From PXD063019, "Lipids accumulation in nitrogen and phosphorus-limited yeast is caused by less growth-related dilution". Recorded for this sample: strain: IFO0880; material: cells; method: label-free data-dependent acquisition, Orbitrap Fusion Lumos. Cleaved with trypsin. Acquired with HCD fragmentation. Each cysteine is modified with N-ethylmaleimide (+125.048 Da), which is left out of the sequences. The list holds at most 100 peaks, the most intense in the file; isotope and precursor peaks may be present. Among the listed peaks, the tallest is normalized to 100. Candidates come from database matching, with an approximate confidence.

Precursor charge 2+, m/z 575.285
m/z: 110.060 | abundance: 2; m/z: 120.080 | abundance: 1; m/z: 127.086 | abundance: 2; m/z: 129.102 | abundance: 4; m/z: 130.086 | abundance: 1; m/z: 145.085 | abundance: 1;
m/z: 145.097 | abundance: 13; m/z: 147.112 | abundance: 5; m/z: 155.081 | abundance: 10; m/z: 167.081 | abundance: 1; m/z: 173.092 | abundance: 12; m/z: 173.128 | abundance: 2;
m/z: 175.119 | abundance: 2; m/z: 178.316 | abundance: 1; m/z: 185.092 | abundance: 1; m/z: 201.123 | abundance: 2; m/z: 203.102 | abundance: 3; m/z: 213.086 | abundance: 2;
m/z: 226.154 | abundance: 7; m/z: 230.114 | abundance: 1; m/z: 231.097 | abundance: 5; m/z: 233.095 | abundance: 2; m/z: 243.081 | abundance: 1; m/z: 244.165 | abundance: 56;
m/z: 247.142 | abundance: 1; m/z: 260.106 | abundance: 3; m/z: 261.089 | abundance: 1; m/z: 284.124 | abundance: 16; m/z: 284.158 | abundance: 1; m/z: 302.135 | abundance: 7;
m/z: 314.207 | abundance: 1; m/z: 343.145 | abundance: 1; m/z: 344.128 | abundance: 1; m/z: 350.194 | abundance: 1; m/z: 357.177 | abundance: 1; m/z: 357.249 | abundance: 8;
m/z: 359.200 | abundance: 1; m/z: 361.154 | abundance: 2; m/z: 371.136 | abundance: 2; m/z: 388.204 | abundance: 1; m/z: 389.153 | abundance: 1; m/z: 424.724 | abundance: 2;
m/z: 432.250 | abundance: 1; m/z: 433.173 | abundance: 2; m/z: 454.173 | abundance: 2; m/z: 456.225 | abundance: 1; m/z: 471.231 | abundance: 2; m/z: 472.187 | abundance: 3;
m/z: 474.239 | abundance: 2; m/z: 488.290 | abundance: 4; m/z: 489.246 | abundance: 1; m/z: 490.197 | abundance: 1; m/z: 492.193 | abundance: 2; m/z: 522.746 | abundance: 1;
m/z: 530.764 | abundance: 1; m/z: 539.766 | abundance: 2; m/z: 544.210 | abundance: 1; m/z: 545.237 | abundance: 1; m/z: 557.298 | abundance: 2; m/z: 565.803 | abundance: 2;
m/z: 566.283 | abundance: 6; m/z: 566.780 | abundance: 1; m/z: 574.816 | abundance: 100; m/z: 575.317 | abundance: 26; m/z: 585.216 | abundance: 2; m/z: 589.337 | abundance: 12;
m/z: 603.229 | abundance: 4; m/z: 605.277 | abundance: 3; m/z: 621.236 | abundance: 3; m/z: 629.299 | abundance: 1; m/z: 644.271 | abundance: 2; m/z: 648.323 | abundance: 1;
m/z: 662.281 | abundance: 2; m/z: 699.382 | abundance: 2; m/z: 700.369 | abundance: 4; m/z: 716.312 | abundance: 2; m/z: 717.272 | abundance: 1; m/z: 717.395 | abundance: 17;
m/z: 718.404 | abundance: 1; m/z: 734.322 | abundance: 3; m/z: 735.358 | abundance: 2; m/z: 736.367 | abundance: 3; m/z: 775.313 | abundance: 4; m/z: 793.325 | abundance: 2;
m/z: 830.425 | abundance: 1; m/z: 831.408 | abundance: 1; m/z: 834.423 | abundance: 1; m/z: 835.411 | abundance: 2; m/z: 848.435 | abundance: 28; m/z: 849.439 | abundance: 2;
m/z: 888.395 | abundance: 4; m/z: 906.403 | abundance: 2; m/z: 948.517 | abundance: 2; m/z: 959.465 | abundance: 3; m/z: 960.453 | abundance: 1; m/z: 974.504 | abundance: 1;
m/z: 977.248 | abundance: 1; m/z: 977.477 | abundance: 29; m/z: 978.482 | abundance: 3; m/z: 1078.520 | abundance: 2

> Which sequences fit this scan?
{"ATEMQTMIPK": "confident, 99%"}

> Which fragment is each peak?
y2 = 244.165 | y8 = 977.477 | y7 = 848.435 | y6 = 717.395 | b3-18 = 284.124 | a2 = 145.097 | y5 = 589.337 | b2 = 173.092 | b2-18 = 155.081 | y3 = 357.249 | b3 = 302.135 | y2-18 = 226.154 | parent-18^2 = 566.283 | y1 = 147.112 | internal TE = 231.097 | y1-18 = 129.102 | b7-18 = 775.313 | y4 = 488.290 | y6-17 = 700.369 | b8-18 = 888.395 | internal TE-28 = 203.102 | y8-18 = 959.465 | y8 iso1 = 978.482 | internal MQ = 260.106 | b8 = 906.403 | internal MQT = 361.154 | b7 = 793.325 | b4 = 433.173 | b6 = 662.281 | y7 iso1 = 849.439 | y9^2 = 539.766 | internal TM = 233.095 | internal TE-18 = 213.086 | y6-18 = 699.382 | internal QTMI = 474.239 | internal MQTM = 492.193 | y7^2 = 424.724 | b6-18 = 644.271 | y9 = 1078.520 | y8^2 = 489.246 | y6 iso1 = 718.404 | internal EM-18 = 243.081 | internal MQT-18 = 343.145 | parent-18^2 iso1 = 566.780 | y9-18^2 = 530.764 | y1-17 = 130.086 | y6-18^2 = 350.194 | internal TEMQ = 490.197 | y6^2 = 359.200 | internal QT = 230.114 | y8-17 = 960.453 | b5-17 = 544.210 | internal EM = 261.089 | y7-17 = 831.408 | y7-18 = 830.425

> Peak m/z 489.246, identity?
m/z 489.246 corresponds to y8^2, i.e. the last 8 residues (EMQTMIPK), charge 2+.

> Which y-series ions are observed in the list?
y1, y2, y3, y4, y5, y6, y7, y8 and y9.

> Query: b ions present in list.
b2, b3, b4, b6, b7 and b8.

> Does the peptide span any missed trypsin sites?
Missed cleavages: none.